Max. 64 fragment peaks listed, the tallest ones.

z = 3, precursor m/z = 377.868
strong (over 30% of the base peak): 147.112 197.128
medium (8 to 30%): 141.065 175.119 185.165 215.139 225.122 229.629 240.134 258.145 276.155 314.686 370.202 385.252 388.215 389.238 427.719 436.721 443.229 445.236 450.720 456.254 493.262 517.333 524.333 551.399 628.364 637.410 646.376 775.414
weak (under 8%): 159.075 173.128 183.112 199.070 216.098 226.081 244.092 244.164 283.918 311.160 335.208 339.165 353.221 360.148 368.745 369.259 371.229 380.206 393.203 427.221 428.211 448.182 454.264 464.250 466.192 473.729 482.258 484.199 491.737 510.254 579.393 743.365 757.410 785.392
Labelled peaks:
147.112 y_1 +K
276.155 y_2 +E
389.238 y_3 +L
517.333 y_4 +K
646.376 y_5 +E
775.414 y_6 +E
388.215 y_6^2
445.236 y_7^2 +N
743.365 b_6
258.145 y_2-18
371.229 y_3-18
628.364 y_5-18
314.686 y_5-18^2
757.410 y_6-18
436.721 y_7-17^2
493.262 y_8-17^2
225.122 b_2-18
339.165 b_3-18
215.139 a_2
216.098 int NE-28
226.081 int NE-18
244.092 int NE
Candidate sequences:
#1 ELNEEKLEK [high]
Molecular formula: C48H82N12O19
Explained intensity: 44%

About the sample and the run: The sample analysed here came from Rattus norvegicus. The study asks how the activated GLP-1 receptor in pancreatic beta cells links to mitochondrial remodelling. Anti-FLAG co-immunoprecipitates from rat INS-1 832/3 cells stably expressing SNAP/FLAG-tagged human GLP-1R were analysed by label-free LC-MS/MS to define receptor interactors under vehicle versus brief agonist stimulation. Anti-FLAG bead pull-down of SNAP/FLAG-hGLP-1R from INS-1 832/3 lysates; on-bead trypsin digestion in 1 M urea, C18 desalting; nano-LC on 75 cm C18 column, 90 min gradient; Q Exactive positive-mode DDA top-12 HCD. Sample conditions: material: beta cell line (insulinoma cells); extract: anti-FLAG co-immunoprecipitate, on-bead tryptic digest. Peptides were produced with trypsin as the protease. MS instrument: Q Exactive | fragmentation: HCD.